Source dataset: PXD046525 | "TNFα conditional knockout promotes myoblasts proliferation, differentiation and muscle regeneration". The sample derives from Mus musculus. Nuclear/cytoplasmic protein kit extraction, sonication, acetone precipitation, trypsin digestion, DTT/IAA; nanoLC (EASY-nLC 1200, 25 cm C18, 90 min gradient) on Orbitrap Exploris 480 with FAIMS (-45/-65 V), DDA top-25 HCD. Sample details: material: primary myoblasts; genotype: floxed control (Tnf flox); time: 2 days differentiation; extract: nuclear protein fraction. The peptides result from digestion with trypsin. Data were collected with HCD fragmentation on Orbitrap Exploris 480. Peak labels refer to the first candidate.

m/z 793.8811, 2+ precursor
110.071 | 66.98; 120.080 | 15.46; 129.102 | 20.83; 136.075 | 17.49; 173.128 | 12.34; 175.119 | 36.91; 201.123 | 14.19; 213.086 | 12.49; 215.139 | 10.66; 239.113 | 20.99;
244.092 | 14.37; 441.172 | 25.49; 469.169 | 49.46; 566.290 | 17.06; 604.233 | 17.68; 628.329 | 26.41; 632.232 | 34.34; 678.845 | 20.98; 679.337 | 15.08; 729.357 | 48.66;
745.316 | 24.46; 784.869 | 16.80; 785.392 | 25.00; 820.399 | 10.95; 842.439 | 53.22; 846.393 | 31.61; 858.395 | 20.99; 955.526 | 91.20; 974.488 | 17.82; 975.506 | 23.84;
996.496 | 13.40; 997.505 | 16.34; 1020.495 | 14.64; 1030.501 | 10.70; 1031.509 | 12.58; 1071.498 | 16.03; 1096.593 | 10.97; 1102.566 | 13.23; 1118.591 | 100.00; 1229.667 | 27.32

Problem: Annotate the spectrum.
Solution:
* 110.071 = immonium H
* 136.075 = immonium Y
* 175.119 = y1
* 239.113 = int TH
* 441.172 = a4
* 469.169 = b4
* 566.290 = y4
* 604.233 = a5
* 628.329 = y9(2+)
* 632.232 = b5
* 678.845 = y10(2+)
* 729.357 = y5
* 745.316 = b6
* 784.869 = p-H2O(2+)
* 842.439 = y6
* 858.395 = b7
* 955.526 = y7
* 1118.591 = y8

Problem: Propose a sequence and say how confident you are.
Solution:
1. DDTHYLLYIYDR - 0.99